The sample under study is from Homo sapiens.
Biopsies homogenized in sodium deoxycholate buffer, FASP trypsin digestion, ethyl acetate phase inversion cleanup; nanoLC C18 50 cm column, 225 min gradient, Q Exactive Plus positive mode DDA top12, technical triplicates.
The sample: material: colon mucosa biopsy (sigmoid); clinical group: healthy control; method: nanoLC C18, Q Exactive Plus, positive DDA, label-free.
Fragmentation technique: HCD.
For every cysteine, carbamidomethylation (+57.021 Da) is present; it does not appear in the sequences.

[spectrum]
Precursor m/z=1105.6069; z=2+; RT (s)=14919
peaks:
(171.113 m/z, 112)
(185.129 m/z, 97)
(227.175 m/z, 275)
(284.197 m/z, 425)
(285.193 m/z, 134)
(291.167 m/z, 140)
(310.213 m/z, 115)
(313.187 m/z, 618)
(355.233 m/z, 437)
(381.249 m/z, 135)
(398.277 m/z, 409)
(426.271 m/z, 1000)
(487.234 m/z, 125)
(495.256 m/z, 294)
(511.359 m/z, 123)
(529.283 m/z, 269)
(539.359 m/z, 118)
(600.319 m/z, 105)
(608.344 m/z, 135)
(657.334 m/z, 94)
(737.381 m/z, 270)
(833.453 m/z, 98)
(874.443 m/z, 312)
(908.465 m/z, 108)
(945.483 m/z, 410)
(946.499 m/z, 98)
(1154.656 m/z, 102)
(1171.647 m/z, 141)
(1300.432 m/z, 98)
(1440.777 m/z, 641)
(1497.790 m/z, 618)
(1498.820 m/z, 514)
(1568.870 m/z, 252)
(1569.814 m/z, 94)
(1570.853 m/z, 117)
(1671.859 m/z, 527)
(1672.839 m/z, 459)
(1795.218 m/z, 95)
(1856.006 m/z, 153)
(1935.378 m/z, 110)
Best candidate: LIAAICAGPTALLAHEIGFGSK, confident
Modifications: only the fixed ones | Mass error: +2.9 ppm | Share of listed intensity explained: 31% | Backbone bonds with an ion: 10 of 21
Ions assigned: 227.175 is b2 | 291.167 is y3 | 495.256 is y5 | 608.344 is y6 | 737.381 is y7 | 874.443 is y8 | 945.483 is y9 | 1171.647 is y11 | 1440.777 is y14 | 1497.790 is y15